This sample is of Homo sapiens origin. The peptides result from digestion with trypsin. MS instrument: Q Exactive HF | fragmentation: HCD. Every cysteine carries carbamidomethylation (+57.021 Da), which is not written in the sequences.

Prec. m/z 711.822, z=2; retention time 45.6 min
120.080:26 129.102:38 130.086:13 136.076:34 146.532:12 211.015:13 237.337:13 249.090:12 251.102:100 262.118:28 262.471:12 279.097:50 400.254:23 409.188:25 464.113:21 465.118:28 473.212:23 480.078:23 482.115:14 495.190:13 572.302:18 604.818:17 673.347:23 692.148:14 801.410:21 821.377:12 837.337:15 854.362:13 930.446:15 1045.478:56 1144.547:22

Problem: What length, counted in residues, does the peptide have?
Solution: Residues: 13.

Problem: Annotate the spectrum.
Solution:
- y4, 400.254
- y6, 572.302
- y7, 673.347
- y8, 801.410
- y9, 930.446
- y10, 1045.478
- y11, 1144.547
- b2, 279.097
- y1-H2O, 129.102
- y1-NH3, 130.086
- a2, 251.102
- imm. Y, 136.076

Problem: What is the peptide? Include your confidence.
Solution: DYVDEQTGDGPVK
Reliability: 99%

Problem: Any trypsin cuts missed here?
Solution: No.